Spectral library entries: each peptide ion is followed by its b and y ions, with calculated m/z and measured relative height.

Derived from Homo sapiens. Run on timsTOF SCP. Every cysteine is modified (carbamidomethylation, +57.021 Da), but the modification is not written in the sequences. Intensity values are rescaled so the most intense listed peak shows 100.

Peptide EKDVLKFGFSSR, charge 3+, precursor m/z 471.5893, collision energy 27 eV
258.145, 42 <b2>; 262.151, 21 <y2>; 277.140, 35 <y5++>; 349.183, 20 <y3>; 373.172, 3 <b3>;
414.722, 19 <y7++>; 471.264, 26 <y8++>; 472.240, 20 <b4>; 496.251, 23 <y4>; 520.798, 14 <y9++>;
553.273, 100 <y5>; 578.311, 30 <y10++>; 585.324, 7 <b5>; 642.359, 17 <y11++>; 700.341, 38 <y6>;
713.419, 19 <b6>; 828.436, 18 <y7>; 941.520, 3 <y8>

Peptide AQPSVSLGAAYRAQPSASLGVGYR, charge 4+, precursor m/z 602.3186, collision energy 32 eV
395.204, 53 <y3>; 483.256, 75 <b5>; 494.272, 15 <y4>; 503.769, 100 <y10++>; 551.294, 34 <y5>;
570.288, 36 <b6>; 603.317, 23 <y12++>; 664.378, 11 <y6>; 700.868, 31 <b14++>; 740.394, 60 <b8>;
751.410, 19 <y7>; 822.447, 21 <y8>; 833.937, 26 <y16++>; 862.447, 12 <y17++>; 909.479, 49 <y9>;
1006.532, 43 <y10>; 1055.556, 11 <y21++>; 1205.627, 27 <y12>

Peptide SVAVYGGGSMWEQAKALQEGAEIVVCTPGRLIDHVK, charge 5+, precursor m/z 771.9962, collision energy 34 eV
258.145, 60 <b3>; 357.213, 53 <b4>; 520.277, 100 <b5>; 568.333, 62 <y10++>; 577.298, 51 <b6>;
611.351, 79 <y5>; 648.348, 27 <y11++>; 697.882, 66 <y12++>; 747.417, 62 <y13++>; 778.373, 60 <b9>;
803.958, 79 <y14++>; 811.885, 51 <b16++>; 868.427, 44 <b17++>; 868.480, 69 <y15++>; 932.509, 82 <y17++>;
1061.007, 46 <b21++>; 1135.658, 21 <y10>; 1231.605, 53 <b24++>

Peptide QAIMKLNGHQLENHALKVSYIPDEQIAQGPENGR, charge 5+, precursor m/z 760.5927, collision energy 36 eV
286.643, 36 <y5++>; 313.187, 50 <b3>; 343.207, 23 <b6++>; 346.183, 8 <y3>; 379.183, 29 <y7++>;
414.702, 24 <y8++>; 475.226, 22 <y4>; 572.279, 30 <y5>; 629.300, 100 <y6>; 685.407, 4 <b6>;
739.383, 24 <b13++>; 757.359, 42 <y7>; 762.376, 21 <y14++>; 799.449, 13 <b7>; 828.396, 29 <y8>;
941.480, 17 <y9>; 1069.538, 11 <y10>; 1195.144, 37 <b21++>